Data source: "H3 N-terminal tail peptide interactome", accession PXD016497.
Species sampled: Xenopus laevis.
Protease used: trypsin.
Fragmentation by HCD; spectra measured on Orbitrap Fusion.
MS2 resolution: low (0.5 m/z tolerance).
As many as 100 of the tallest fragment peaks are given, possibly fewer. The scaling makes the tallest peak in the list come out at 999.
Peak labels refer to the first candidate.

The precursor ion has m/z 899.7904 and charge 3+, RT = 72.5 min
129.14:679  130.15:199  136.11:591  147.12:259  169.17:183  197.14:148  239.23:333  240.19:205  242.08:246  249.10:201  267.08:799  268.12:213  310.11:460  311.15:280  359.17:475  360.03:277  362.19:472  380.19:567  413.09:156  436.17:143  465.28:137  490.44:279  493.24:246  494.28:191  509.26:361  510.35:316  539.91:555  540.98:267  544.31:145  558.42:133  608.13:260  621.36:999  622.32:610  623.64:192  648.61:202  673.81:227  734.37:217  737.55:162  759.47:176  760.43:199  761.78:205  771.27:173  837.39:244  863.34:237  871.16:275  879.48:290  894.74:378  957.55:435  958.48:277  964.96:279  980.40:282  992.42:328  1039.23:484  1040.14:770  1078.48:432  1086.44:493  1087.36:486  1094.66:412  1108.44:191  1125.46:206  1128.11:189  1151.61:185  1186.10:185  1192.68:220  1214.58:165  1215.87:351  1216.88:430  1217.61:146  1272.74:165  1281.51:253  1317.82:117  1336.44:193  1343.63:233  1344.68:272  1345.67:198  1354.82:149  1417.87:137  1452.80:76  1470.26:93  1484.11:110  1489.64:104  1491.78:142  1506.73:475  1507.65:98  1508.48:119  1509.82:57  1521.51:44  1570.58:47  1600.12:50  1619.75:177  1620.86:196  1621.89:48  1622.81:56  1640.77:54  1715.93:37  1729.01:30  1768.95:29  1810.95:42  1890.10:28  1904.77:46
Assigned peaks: y1 = 147.12, y2 = 310.11, y4 = 509.26, y6 = 771.27, y8 = 957.55, y9 = 1086.44, y10 = 1214.58, y11 = 1343.63, y12 = 1506.73, y13 = 1619.75, y17++ = 1039.23, y20++ = 1215.87, b2 = 267.08, b3 = 380.19, b4 = 493.24, b5 = 621.36, b8++ = 490.44, b9 = 1078.48, b9++ = 539.91, b11 = 1354.82, b14++ = 871.16, y1-H2O = 129.14, y12-NH3 = 1489.64, b2-H2O = 249.10, b3-H2O = 362.19, a2 = 239.23, a4 = 465.28, Y immonium = 136.11, y8 M+1 = 958.48, y12 M+1 = 1507.65, y13 M+1 = 1620.86
Ranking:
1) HELLQPFNVLYEKEGEYVAQYK | 99%
Modified residues: none
Formula: C126H185N29O37
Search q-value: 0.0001
Neutral mass: 2696.349 Da